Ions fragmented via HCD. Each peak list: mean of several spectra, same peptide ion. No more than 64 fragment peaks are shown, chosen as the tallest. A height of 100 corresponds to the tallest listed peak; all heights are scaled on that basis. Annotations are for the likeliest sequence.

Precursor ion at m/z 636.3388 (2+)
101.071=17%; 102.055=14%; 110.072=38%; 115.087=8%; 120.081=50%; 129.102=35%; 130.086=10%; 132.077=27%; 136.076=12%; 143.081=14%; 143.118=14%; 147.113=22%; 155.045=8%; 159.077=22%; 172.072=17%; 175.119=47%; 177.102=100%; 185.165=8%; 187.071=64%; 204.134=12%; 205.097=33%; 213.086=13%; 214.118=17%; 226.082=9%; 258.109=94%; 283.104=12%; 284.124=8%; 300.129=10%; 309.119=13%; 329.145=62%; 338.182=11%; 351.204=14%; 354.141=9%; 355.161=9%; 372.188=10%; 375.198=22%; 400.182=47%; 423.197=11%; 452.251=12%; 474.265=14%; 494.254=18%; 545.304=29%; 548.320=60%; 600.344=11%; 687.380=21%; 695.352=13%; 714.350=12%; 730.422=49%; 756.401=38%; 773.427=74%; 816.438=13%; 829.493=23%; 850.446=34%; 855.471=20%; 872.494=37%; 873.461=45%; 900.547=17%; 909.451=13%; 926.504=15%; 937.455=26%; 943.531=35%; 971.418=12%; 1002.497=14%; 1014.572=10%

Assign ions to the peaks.
y1: 175.119
y3: 375.198
y4: 474.265
y5: 545.304
y7: 773.427
y8: 872.494
y9: 943.531
y10: 1014.572
b2: 187.071
b3: 258.109
b4: 329.145
b5: 400.182
y7-NH3: 756.401
y8-NH3: 855.471
y9-NH3: 926.504
a2: 159.077
a5: 372.188
internal AAA: 214.118
imm(E): 102.055

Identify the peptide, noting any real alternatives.
DAAAAVGK(+43.01)AVAER
Estimated probability: 99%

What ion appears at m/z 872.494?
The peak at m/z 872.494 comes from y8, that is, the last 8 residues (VGKAVAER), charge 1+.

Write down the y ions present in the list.
y1, y3, y4, y5, y7, y8, y9 and y10.

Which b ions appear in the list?
b2, b3, b4 and b5.